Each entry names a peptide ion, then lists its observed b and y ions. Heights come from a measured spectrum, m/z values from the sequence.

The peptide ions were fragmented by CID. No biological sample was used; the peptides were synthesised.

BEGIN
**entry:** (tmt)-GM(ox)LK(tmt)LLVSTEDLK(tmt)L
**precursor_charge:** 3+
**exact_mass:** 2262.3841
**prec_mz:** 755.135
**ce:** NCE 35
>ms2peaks
* {831.481, 999} [b11²⁺]
* {602.444, 749} [y3]
* {565.872, 624} [b6²⁺]
* {1034.593, 624} [y7]
* {615.406, 375} [b7²⁺]
* {717.471, 375} [y4]
* {1133.661, 375} [y8]
* {489.360, 250} [y2]
* {509.330, 250} [b5²⁺]
* {658.922, 250} [b8²⁺]
* {773.968, 250} [b10²⁺]
* {846.513, 250} [y5]
* {888.023, 250} [b12²⁺]
* {947.561, 250} [y6]
* {567.334, 125} [y8²⁺]
* {1017.653, 125} [b5]
END

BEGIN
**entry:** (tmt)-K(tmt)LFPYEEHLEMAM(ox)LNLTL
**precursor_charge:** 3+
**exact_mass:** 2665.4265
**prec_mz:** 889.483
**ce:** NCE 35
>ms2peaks
* {974.026, 999} [b12²⁺]
* {1047.544, 932} [b13²⁺]
* {1161.107, 866} [b15²⁺]
* {1104.086, 799} [b14²⁺]
* {1217.649, 799} [b16²⁺]
* {791.433, 732} [y7]
* {808.466, 466} [b9²⁺]
* {751.924, 333} [b8²⁺]
* {938.508, 333} [b11²⁺]
* {424.294, 266} [b3²⁺]
* {872.987, 200} [b10²⁺]
* {683.395, 133} [b7²⁺]
* {847.581, 133} [b3]
* {861.907, 133} [y14²⁺]
* {618.873, 67} [b6²⁺]
* {720.396, 67} [y6]
END

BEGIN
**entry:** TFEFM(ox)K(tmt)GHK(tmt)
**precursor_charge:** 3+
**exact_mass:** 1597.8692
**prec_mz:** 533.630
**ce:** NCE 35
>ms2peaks
* {515.267, 999} [b6²⁺]
* {376.276, 555} [y1]
* {525.234, 500} [b4]
* {675.884, 500} [y7²⁺]
* {464.311, 444} [y4²⁺]
* {611.363, 389} [y6²⁺]
* {570.356, 278} [y3]
* {612.308, 166} [b8²⁺]
* {249.123, 111} [b2]
* {257.171, 111} [y2²⁺]
* {378.166, 111} [b3]
END

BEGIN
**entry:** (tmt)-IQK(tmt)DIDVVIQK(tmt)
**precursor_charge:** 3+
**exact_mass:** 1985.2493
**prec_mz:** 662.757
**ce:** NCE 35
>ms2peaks
* {586.358, 999} [b6²⁺]
* {472.302, 549} [b4²⁺]
* {685.426, 539} [b8²⁺]
* {815.555, 370} [y5]
* {617.418, 290} [y3]
* {635.892, 280} [b7²⁺]
* {741.968, 250} [b9²⁺]
* {504.334, 200} [y2]
* {716.487, 160} [y4]
* {1043.666, 120} [y7]
* {805.998, 110} [b10²⁺]
* {376.276, 100} [y1]
* {822.508, 100} [y10²⁺]
* {930.582, 80} [y6]
* {528.845, 70} [b5²⁺]
* {343.254, 30} [b1]
* {414.789, 30} [b3²⁺]
* {758.479, 20} [y9²⁺]
* {1171.709, 20} [b6]
* {943.598, 10} [b4]
* {1158.693, 10} [y8]
* {1270.777, 10} [b7]
* {1369.846, 10} [b8]
END

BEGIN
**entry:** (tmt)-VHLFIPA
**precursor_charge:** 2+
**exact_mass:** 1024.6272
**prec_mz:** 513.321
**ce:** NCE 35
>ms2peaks
* {839.534, 999} [b5]
* {187.108, 420} [y2]
* {420.271, 320} [b5²⁺]
* {363.729, 150} [b4²⁺]
* {726.450, 110} [b4]
* {468.797, 70} [b6²⁺]
* {300.192, 50} [y3]
* {447.260, 30} [y4]
* {579.382, 20} [b3]
* {466.298, 10} [b2]
END

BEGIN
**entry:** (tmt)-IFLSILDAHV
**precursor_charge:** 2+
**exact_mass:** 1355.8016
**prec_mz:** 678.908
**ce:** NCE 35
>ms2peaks
* {620.369, 999} [b9²⁺]
* {1014.562, 529} [y9]
* {343.254, 350} [b1]
* {1102.671, 300} [b8]
* {916.607, 270} [b6]
* {803.523, 240} [b5]
* {1031.634, 210} [b7]
* {690.439, 150} [b4]
* {554.293, 60} [y5]
* {255.145, 50} [y2]
* {326.182, 50} [y3]
* {441.209, 50} [y4]
* {490.323, 40} [b2]
* {603.407, 40} [b3]
* {667.377, 30} [y6]
* {754.409, 30} [y7]
* {377.708, 10} [y7²⁺]
* {507.785, 10} [y9²⁺]
END

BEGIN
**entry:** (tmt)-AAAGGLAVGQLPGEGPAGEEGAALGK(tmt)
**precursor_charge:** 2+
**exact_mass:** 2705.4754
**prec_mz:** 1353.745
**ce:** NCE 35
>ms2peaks
* {1568.812, 999} [y15]
* {1138.678, 659} [b11]
* {1025.594, 460} [b10]
* {1285.695, 360} [y12]
* {840.514, 330} [b8]
* {741.446, 320} [b7]
* {1866.976, 230} [y18]
* {670.409, 200} [b6]
* {1421.795, 160} [b14]
* {1681.896, 140} [y16]
* {1060.584, 120} [y9]
* {557.324, 110} [b5]
* {745.477, 110} [y6]
* {1228.673, 110} [y11]
* {841.452, 100} [y16²⁺]
* {897.536, 90} [b9]
* {874.520, 80} [y7]
* {1471.759, 70} [y14]
* {1966.044, 60} [y19]
* {433.297, 40} [y2]
* {443.282, 40} [b3]
* {500.303, 40} [b4]
* {546.381, 40} [y3]
* {617.418, 40} [y4]
* {1478.816, 40} [b15]
* {1414.738, 30} [y13]
* {1646.906, 30} [b17]
* {1832.970, 30} [b19]
* {1962.013, 30} [b20]
* {784.910, 20} [y15²⁺]
* {1003.562, 20} [y8]
* {1131.621, 20} [y10]
* {1292.752, 20} [b13]
* {1809.954, 20} [y17]
* {688.456, 10} [y5]
* {1235.731, 10} [b12]
END

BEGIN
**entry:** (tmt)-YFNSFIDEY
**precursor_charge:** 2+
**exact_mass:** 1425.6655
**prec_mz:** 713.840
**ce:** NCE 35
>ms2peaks
* {1001.529, 999} [b6]
* {888.445, 542} [b5]
* {1116.556, 214} [b7]
* {426.151, 200} [y3]
* {1245.599, 143} [b8]
* {539.235, 100} [y4]
* {654.345, 100} [b3]
* {741.377, 100} [b4]
* {540.302, 71} [b2]
* {686.303, 71} [y5]
* {311.124, 43} [y2]
* {773.335, 43} [y6]
* {887.378, 43} [y7]
* {393.234, 29} [b1]
END

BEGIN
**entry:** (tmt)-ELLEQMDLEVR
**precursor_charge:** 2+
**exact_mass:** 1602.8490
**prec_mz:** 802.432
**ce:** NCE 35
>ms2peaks
* {1088.550, 999} [b7]
* {516.314, 687} [y4]
* {585.381, 406} [b3]
* {1330.676, 406} [b9]
* {1019.483, 343} [y8]
* {274.187, 312} [y2]
* {472.297, 312} [b2]
* {714.424, 281} [b4]
* {1132.567, 281} [y9]
* {1245.651, 219} [y10]
* {359.213, 187} [b1]
* {842.482, 187} [b5]
* {890.440, 187} [y7]
* {1429.745, 125} [b10]
* {762.381, 94} [y6]
* {973.523, 94} [b6]
* {1201.634, 94} [b8]
* {631.341, 62} [y5]
END

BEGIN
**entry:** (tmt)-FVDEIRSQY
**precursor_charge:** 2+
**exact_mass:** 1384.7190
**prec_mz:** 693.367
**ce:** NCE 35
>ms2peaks
* {591.334, 999} [b3]
* {795.400, 759} [y6]
* {666.357, 729} [y5]
* {720.377, 639} [b4]
* {602.830, 250} [b8²⁺]
* {1009.495, 190} [y8]
* {495.285, 180} [b6²⁺]
* {377.239, 150} [b1]
* {833.461, 140} [b5]
* {910.427, 130} [y7]
* {476.307, 90} [b2]
* {538.801, 60} [b7²⁺]
* {553.273, 30} [y4]
* {989.562, 20} [b6]
END

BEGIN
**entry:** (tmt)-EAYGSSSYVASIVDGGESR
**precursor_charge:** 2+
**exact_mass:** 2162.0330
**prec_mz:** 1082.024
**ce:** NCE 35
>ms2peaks
* {1658.811, 999} [b14]
* {505.237, 869} [y5]
* {990.485, 440} [y10]
* {1173.562, 320} [b9]
* {1426.681, 310} [y14]
* {1244.600, 280} [b10]
* {1570.734, 260} [y16]
* {359.213, 200} [b1]
* {719.332, 200} [y7]
* {911.431, 200} [b7]
* {919.448, 200} [y9]
* {1543.784, 200} [b13]
* {832.416, 190} [y8]
* {1804.835, 190} [y18]
* {593.313, 160} [b3]
* {430.250, 150} [b2]
* {650.335, 150} [b4]
* {1513.713, 140} [y15]
* {1331.632, 130} [b11]
* {824.399, 120} [b6]
* {1339.649, 120} [y13]
* {1733.798, 110} [y17]
* {545.280, 100} [y11²⁺]
* {1089.553, 90} [y11]
* {1252.617, 90} [y12]
* {620.263, 70} [y6]
* {902.921, 70} [y18²⁺]
* {1988.929, 70} [b18]
* {737.367, 60} [b5]
* {1901.897, 60} [b17]
* {626.812, 50} [y12²⁺]
* {1715.833, 50} [b15]
* {1444.716, 30} [b12]
* {391.194, 20} [y3]
* {460.228, 20} [y9²⁺]
* {670.328, 20} [y13²⁺]
* {1074.494, 20} [b8]
* {713.844, 10} [y14²⁺]
* {1772.854, 10} [b16]
END

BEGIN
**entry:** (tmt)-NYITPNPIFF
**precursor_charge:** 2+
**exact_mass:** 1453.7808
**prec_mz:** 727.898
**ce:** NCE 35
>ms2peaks
* {620.361, 999} [b3]
* {1142.641, 928} [b8]
* {835.435, 785} [y7]
* {932.504, 785} [b6]
* {313.155, 547} [y2]
* {523.292, 405} [y4]
* {721.408, 333} [b4]
* {637.334, 285} [y5]
* {734.387, 238} [y6]
* {507.276, 167} [b2]
* {344.213, 48} [b1]
* {948.519, 48} [y8]
END

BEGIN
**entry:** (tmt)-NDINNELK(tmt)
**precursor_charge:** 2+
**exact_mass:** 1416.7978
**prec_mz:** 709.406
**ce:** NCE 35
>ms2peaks
* {459.240, 999} [b2]
* {959.572, 679} [y6]
* {489.360, 390} [y2]
* {846.488, 380} [y5]
* {376.276, 370} [y1]
* {929.453, 340} [b6]
* {686.367, 290} [b4]
* {618.402, 240} [y3]
* {1042.537, 230} [b7]
* {572.324, 220} [b3]
* {732.445, 220} [y4]
* {1074.599, 210} [y7]
* {800.410, 140} [b5]
* {344.213, 130} [b1]
END